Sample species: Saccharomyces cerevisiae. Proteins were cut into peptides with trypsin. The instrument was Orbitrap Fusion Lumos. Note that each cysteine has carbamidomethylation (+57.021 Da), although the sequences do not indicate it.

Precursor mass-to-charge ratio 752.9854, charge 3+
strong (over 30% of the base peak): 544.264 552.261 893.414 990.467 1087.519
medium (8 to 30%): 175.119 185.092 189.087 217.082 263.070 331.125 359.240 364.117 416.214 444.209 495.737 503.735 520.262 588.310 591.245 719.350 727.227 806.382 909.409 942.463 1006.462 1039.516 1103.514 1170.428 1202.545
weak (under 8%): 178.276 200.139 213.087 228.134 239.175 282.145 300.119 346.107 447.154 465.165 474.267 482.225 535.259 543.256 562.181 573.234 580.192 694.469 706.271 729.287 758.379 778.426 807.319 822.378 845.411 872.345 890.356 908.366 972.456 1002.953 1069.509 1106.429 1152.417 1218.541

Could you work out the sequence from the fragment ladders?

Taking the precursor at m/z 752.9854 with its charge of 3+, we get a neutral mass of 2255.934 Da.

The y ladder begins at 19.018 (water plus a proton) and is read from the C-terminus:
y1 175.119: +156.101 = R
y3 359.240: +184.121 = tentatively A + L/I, order unknown
y4 474.267: +115.027 = D
y5 588.310: +114.043 = N
y6 719.350: +131.040 = M
y7 806.382: +87.032 = S
y8 893.414: +87.032 = S
y9 990.467: +97.053 = P
y10 1087.519: +97.052 = P
y11 1202.545: +115.026 = D
How far from the last y ion to MH+? 1054.40 = an unresolved gap

b ions: N-terminus first, starting mass one proton (1.007):
b2 217.082: +216.075 = tentatively D + T, or E + S, order unknown
b3 331.125: +114.043 = N
b4 444.209: +113.084 = L/I
b5 591.245: +147.036 = M(+15.99)
b6 706.271: +115.026 = D
b7 807.319: +101.048 = T
b8 908.366: +101.047 = T
b10 1170.428: +262.062 = tentatively D + M(+15.99), or M + M, order unknown

Joining the ladders at b 908.366 and y 1202.545: 147.04 = M(+15.99)

Putting the steps together: (216.075 Da)NLM[Oxidation]DTTM[Oxidation]DPPSSMND(184.121 Da)R. This is not a full sequence. Mass does not tell L from I, so L stands for either.

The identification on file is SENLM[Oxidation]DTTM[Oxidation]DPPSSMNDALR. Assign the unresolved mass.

- SE: calculated 216.075, observed 216.075
- AL: calculated 184.121, observed 184.121
Whole peptide: calculated 2255.934 Da, measured 2255.934.

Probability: 0.99
Peak labels: y1 at 175.12; int. PS at 185.09; a2 at 189.09; int. NL-CO at 200.14; int. DP at 213.09; b2 at 217.08; int. NL at 228.13; int. M[Oxidation]D at 263.07; int. PPS at 282.15; b3 at 331.13; int. M[Oxidation]DT-H2O at 346.11; y3 at 359.24; int. M[Oxidation]DT at 364.12; a4 at 416.21; b4 at 444.21; int. M[Oxidation]DTT at 465.17; y4 at 474.27; y9^2 at 495.74; y10-H2O^2 at 535.26; y10^2 at 544.26; b5-H2O at 573.23; y5 at 588.31; b5 at 591.25; b6 at 706.27; y6 at 719.35; y7 at 806.38; b7 at 807.32; b8-H2O at 890.36; y8 at 893.41; b8 at 908.37; y9-H2O at 972.46; y9 at 990.47; y10-H2O at 1069.51; y10 at 1087.52; b10-CH4SO at 1106.43; b10-H2O at 1152.42; b10 at 1170.43; y11 at 1202.55